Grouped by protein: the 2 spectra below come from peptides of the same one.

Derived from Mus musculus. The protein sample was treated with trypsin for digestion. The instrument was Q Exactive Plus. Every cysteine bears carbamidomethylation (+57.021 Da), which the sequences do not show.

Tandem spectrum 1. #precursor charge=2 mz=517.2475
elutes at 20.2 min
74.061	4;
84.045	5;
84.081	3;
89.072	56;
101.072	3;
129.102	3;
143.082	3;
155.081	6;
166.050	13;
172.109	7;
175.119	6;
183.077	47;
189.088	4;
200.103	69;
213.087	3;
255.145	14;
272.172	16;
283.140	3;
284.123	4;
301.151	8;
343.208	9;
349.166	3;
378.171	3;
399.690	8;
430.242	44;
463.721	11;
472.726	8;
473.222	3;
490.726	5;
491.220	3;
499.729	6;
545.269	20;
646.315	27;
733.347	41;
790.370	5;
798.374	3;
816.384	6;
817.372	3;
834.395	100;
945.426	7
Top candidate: AQTSTDSAPR (prob. 99%)
Peak assignments: 175.119: y1+; 272.172: y2+; 343.208: y3+; 430.242: y4+; 545.269: y5+; 646.315: y6+; 733.347: y7+; 834.395: y8+; 200.103: b2+; 301.151: b3+; 255.145: y2-NH3+; 816.384: y8-H2O+; 817.372: y8-NH3+; 945.426: y9-NH3+; 472.726: y9-H2O++; 473.222: y9-NH3++; 183.077: b2-NH3+; 283.140: b3-H2O+; 284.123: b3-NH3+; 172.109: a2+; 189.088: internal-TS; 74.061: immonium T; 84.045: immonium Q-NH3; 101.072: immonium Q

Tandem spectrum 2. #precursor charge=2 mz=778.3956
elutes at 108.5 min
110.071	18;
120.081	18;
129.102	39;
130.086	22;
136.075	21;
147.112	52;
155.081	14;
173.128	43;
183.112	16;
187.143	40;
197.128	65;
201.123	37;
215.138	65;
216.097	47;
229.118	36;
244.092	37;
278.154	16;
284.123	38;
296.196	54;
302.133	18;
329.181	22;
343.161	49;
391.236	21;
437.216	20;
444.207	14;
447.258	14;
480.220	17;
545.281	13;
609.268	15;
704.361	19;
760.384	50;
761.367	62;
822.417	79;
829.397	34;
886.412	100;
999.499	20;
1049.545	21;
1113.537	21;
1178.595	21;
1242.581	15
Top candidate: LTVENIGYQM[+15.9949]LMK (prob. 99%)
Peak assignments: 147.112: y1+; 278.154: y2+; 391.236: y3+; 829.397: y6+; 886.412: y7+; 999.499: y8+; 1113.537: y9+; 1242.581: y10+; 215.138: b2+; 129.102: y1-H2O+; 130.086: y1-NH3+; 822.417: y7-CH4SO+; 1049.545: y9-CH4SO+; 197.128: b2-H2O+; 296.196: b3-H2O+; 187.143: a2+; 173.128: internal-TV-CO; 183.112: internal-TV-H2O; 201.123: internal-TV; 216.097: internal-EN-CO; 229.118: internal-VE; 244.092: internal-EN; 343.161: internal-VEN; 444.207: internal-TVEN; 136.075: immonium Y

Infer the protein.
SURP and G-patch domain-containing protein 1 (Sugp1, Q8CH02).

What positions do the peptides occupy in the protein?
AQTSTDSAPR (98-107), LTVENIGYQMLMK (558-570).

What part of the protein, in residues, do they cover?
They account for 23 of the protein's 643 residues (4%).